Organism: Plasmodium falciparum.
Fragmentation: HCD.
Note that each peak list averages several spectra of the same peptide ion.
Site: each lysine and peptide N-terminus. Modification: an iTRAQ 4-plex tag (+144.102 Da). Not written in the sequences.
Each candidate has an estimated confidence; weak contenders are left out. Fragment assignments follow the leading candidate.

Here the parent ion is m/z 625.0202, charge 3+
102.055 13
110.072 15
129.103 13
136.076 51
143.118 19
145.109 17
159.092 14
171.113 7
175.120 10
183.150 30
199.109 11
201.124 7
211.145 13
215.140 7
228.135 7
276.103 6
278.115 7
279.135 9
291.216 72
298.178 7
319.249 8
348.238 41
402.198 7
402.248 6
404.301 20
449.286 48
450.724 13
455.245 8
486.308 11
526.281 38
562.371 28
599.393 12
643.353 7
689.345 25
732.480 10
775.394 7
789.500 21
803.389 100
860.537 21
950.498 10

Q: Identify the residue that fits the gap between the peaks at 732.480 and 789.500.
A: A difference of 57.020 is observed; it matches glycine (G), residue mass 57.021.

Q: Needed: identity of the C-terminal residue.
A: Lysine (K)

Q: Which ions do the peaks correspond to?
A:
y_1+	291.216
y_2+	348.238
y_3+	449.286
y_4+	562.371
y_6+	732.480
y_7+	789.500
y_8+	860.537
b_2+	455.245
b_3+	526.281
b_4+	689.345
b_5+	803.389
a_5+	775.394
internal GL-CO	143.118
internal GL	171.113
internal PL-CO	183.150
internal PL	211.145
internal LT	215.140
internal GGL	228.135
internal YN	278.115
Y immonium	136.076
cleaved tag	145.109

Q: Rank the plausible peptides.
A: FYAYNPLAGGLLTGK
ID confidence: firm

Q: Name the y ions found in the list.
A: y1, y2, y3, y4, y6, y7 and y8.

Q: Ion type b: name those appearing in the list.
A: b2, b3, b4 and b5.

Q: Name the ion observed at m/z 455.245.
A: m/z 455.245 = b_2+; the first 2 residues (FY), charge 1+.